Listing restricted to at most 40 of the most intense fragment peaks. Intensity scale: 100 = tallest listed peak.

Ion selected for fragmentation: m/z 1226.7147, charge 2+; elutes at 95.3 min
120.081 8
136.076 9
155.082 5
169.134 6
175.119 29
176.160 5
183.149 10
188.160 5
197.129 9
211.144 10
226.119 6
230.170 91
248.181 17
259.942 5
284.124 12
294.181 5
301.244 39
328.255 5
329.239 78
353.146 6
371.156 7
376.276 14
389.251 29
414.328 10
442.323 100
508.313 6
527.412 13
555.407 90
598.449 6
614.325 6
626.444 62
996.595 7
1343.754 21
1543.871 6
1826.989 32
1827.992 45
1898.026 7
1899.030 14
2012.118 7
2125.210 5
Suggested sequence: [TMT6plex]-VLLAPGESIPLTLTVSQDLTR (90%)
Mods: a TMT 6/10/11-plex tag on the N-terminus
Elemental formula: C107[13C]4H191N26[15N]O34
Theoretical neutral mass: 2451.4151 Da
Cleavages seen: 9 of 20
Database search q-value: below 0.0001
From protein: SLH domain-containing protein (sek0027, Q8GMR4)
Residues: 258-278
Species: Synechococcus elongatus
Neutral mass: 2451.415 Da
What each peak is:
| m/z | ion |
|---|---|
| 155.082 | PG internal |
| 175.119 | y1 |
| 183.149 | IP-CO internal |
| 211.144 | IP internal |
| 226.119 | APG internal |
| 230.170 | whole tag |
| 284.124 | PGE internal |
| 301.244 | a1 |
| 329.239 | b1 |
| 371.156 | PGES internal |
| 389.251 | y3 |
| 414.328 | a2 |
| 442.323 | b2 |
| 527.412 | a3 |
| 555.407 | b3 |
| 598.449 | a4 |
| 614.325 | y5-H2O |
| 626.444 | b4 |
| 996.595 | b8 |
| 1343.754 | y12 |
| 1543.871 | y14 |
| 1826.989 | y17 |
| 1827.992 | y17 isotope |
| 1898.026 | y18 |
| 1899.030 | y18 isotope |

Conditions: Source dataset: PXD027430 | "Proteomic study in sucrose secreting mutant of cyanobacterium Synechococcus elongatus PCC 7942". The sample analysed here came from Synechococcus elongatus PCC 7942 = FACHB-805. Conditions of this sample: strain: PCC 7942. For digestion, trypsin was used. The spectra were recorded on Q Exactive HF.